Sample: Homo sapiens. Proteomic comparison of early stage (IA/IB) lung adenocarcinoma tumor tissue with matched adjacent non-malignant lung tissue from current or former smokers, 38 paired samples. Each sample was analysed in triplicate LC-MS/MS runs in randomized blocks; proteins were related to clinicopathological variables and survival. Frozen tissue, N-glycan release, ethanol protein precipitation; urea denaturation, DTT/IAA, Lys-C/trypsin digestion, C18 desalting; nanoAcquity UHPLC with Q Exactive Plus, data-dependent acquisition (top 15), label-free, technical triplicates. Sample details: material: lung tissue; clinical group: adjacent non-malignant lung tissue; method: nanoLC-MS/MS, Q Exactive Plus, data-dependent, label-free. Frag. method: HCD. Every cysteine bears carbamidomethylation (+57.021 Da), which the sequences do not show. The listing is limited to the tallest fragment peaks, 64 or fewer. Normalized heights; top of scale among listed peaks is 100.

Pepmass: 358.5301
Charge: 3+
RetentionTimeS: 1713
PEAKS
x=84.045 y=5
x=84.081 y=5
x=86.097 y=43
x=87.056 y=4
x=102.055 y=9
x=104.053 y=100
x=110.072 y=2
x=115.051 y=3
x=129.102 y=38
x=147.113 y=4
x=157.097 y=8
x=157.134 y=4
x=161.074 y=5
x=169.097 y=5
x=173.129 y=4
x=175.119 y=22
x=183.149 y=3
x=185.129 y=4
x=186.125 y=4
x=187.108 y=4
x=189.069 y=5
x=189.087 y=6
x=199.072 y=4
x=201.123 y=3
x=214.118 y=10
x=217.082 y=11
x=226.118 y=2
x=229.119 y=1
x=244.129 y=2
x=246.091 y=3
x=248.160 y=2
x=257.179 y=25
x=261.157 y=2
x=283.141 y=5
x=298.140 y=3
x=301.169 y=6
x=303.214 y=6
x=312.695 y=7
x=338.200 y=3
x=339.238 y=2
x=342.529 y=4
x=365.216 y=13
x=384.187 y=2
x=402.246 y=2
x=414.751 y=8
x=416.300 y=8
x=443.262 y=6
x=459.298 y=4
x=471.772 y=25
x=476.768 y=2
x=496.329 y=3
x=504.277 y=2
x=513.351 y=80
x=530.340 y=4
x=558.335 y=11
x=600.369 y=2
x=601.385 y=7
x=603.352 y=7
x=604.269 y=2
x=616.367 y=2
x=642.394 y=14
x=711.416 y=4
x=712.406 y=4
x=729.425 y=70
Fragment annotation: 175.119 -> y1; 303.214 -> y2; 416.300 -> y3; 513.351 -> y4; 257.179 -> y4^2; 642.394 -> y5; 729.425 -> y6; 365.216 -> y6^2; 414.751 -> y7^2; 443.262 -> y8^2; 471.772 -> y9^2; 189.069 -> b2; 246.091 -> b3; 496.329 -> y4-NH3; 312.695 -> y5-H2O^2; 711.416 -> y6-H2O; 712.406 -> y6-NH3; 161.074 -> a2; 87.056 -> internal-GG-CO; 115.051 -> internal-GG; 129.102 -> internal-GV-CO; 157.097 -> internal-GV; 169.097 -> internal-VS-H2O; 187.108 -> internal-VS; 189.087 -> internal-SE-CO; 199.072 -> internal-SE-H2O; 214.118 -> internal-GGV; 217.082 -> internal-SE; 226.118 -> internal-GVS-H2O; 244.129 -> internal-GVS; 339.238 -> internal-PLK; 84.045 -> immonium E-H2O; 84.081 -> immonium K-NH3; 86.097 -> immonium L/I; 102.055 -> immonium E; 104.053 -> immonium M
Possible sequences:
* MGGVSEPLKR	confident, 99%
Calculated mass: 1072.5699 Da
Precursor mass error: -1.3 ppm
Bond coverage: 9 of 9
From protein: Myeloperoxidase (MPO, P05164)
Protein positions: 644-653
Residues whose order the peaks leave open: none